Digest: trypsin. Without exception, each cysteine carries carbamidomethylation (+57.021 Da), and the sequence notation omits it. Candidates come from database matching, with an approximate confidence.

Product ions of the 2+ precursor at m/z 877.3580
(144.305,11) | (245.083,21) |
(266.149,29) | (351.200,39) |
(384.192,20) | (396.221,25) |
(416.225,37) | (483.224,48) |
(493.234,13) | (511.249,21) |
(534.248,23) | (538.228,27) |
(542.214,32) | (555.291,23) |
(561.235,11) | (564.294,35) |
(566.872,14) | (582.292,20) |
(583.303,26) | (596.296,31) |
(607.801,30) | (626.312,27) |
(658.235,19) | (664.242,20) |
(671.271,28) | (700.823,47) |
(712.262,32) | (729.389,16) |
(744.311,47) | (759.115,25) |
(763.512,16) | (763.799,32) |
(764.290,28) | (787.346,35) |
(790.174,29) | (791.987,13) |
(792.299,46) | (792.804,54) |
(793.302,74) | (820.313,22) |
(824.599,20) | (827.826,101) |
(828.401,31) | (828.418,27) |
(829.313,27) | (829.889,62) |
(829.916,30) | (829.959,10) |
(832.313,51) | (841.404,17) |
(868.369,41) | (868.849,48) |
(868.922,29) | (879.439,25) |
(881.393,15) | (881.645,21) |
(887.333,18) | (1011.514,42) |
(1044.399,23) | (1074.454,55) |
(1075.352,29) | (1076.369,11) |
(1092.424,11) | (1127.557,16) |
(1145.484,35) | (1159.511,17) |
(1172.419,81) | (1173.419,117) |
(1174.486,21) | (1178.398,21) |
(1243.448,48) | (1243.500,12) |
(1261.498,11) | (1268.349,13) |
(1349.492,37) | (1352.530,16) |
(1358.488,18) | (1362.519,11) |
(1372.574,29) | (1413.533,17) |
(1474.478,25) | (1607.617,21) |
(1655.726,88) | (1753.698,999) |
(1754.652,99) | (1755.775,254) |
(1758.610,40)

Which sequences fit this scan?
VAGPADAPMDS[Phospho]GAEEEK
Confidence: near certain, 99%
Alternatives: none in contention

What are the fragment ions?
ion	m/z
y4+	534.248
y7+ +S[Phospho]GA	829.313
y9+ +MD	1075.352
y10+ +P	1172.419
y11+ +A	1243.448
y12+ +D	1358.488
y14++ +PA	763.799
y15++ +G	792.299
y16++ +A	827.826
b5+	396.221
b6+ +D	511.249
b7+ +A	582.292
b11+	1092.424
b14+ +GAE	1349.492
b16+ +EE	1607.617
y10-H3PO4+	1074.454
y11-H3PO4+	1145.484
b6-H2O+	493.234
prec-NH3++	868.849
prec+	1753.698
y15++ isotope	792.804
y15++ 2nd isotope	793.302
y10+ isotope	1173.419

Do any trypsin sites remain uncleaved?
None.

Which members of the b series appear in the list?
b5, b6, b7, b11, b14 and b16.

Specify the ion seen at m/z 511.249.
mz=511.249; ion=b6+; description=the first 6 residues (VAGPAD), charge 1+

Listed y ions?
y4, y7, y9, y10, y11, y12, y14, y15 and y16.